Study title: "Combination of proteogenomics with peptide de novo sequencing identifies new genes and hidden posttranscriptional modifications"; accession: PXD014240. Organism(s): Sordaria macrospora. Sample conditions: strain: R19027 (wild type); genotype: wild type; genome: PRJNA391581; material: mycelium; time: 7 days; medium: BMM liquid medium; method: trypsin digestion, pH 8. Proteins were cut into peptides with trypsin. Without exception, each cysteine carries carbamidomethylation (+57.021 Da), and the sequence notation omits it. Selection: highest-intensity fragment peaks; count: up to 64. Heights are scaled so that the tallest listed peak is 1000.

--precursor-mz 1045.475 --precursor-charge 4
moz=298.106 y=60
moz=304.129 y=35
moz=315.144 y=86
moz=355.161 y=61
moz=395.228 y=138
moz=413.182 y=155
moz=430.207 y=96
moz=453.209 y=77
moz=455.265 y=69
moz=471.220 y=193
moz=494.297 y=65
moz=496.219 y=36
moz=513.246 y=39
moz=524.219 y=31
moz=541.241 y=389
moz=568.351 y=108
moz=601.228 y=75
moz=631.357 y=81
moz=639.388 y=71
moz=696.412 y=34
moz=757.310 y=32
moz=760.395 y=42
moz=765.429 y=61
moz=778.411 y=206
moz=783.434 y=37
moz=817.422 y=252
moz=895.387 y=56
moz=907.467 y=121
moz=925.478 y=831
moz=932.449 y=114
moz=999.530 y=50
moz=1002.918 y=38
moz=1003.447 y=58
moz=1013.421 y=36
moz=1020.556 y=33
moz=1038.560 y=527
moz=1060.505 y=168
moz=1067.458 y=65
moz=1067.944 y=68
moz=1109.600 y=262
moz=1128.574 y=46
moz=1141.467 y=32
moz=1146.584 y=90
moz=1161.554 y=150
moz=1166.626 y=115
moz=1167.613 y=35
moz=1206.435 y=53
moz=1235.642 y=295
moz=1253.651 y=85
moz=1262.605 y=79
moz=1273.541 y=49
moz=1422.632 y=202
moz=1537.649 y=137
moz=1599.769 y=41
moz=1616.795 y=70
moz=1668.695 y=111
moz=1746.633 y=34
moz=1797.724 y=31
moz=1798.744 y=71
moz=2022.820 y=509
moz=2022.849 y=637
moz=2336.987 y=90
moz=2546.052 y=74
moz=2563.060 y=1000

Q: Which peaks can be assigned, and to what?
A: 395.23 y3 +FTK; 494.30 y4 +V; 631.36 y5 +H; 760.40 y6 +E; 817.42 y7 +G; 932.45 y8 +D; 1060.51 y10 +GA; 1161.55 y11 +T; 1262.61 y12 +T; 1422.63 y13 +C; 1537.65 y14 +D; 1668.70 y15 +M; 2022.85 y18 +PQE; 2336.99 y20 +WQ; 471.22 b5; 778.41 b8 +PPL; 925.48 b9 +F; 1038.56 b10 +I; 1109.60 b11 +A; 1166.63 b12 +G; 1253.65 b13 +S; 1616.80 b16 +FSE; 1002.92 y18-H2O++; 2546.05 y22-NH3; 1273.54 y22-NH3++; 453.21 b5-H2O; 907.47 b9-H2O; 1020.56 b10-H2O; 1235.64 b13-H2O; 1599.77 b16-NH3; 315.14 int(WQ); 355.16 int(PQE); 413.18 int(PEW); 455.27 int(PPLF); 513.25 int(EHVF); 541.24 int(PEWQ); 568.35 int(PPLFI); 601.23 int(PQEMD); 639.39 int(PPLFIA)

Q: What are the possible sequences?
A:
1. SPGTQPPLFIAGSFSEPEWQPQEMDCTTGADGEHVFTK | 99%